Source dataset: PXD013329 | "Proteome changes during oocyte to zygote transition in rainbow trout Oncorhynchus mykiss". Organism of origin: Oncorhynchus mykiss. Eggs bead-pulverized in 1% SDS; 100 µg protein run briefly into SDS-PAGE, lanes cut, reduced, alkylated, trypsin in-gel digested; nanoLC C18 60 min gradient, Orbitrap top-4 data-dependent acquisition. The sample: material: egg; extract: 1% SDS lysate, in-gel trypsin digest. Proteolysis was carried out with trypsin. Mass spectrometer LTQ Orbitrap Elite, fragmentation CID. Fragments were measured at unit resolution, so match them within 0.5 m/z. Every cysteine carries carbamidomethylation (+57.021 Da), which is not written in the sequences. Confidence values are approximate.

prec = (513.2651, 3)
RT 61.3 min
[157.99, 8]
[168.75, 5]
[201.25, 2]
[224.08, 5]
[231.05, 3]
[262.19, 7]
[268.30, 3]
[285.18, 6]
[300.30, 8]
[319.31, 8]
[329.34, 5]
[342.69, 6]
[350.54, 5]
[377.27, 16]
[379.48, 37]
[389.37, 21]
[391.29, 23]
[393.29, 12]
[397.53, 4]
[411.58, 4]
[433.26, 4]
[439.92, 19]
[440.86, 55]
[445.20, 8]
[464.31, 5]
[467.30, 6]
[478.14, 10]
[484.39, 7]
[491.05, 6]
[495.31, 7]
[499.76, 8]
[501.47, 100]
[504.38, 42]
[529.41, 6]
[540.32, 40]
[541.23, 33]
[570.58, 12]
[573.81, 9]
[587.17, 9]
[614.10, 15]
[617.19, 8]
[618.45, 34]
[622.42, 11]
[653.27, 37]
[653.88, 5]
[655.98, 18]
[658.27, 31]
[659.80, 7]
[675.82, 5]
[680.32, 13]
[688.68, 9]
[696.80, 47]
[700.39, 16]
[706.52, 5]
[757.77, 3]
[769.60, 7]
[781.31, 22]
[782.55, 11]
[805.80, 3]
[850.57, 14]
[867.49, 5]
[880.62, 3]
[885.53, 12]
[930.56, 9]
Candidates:
- MVQEVAVQLFMDK (confidence 99%)
Mods: none
Calculated mass: 1536.7680 Da
Precursor error: +3.5 ppm
Backbone bonds with an ion: 9 of 12
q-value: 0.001
Precursor neutral mass: 1536.773 Da
Residues the ladder does not order: M1-V2, Q3-V5
Identified fragments:
231.05 → b(2)
262.19 → y(2)
379.48 → b(7)^2
391.29 → y(6)^2
393.29 → y(3)
440.86 → y(7)^2
499.76 → b(9)^2
540.32 → y(4)
587.17 → b(5)
653.27 → y(5)
658.27 → b(6)
696.80 → b(12)^2
781.31 → y(6)
867.49 → b(8)-H2O
880.62 → y(7)
885.53 → b(8)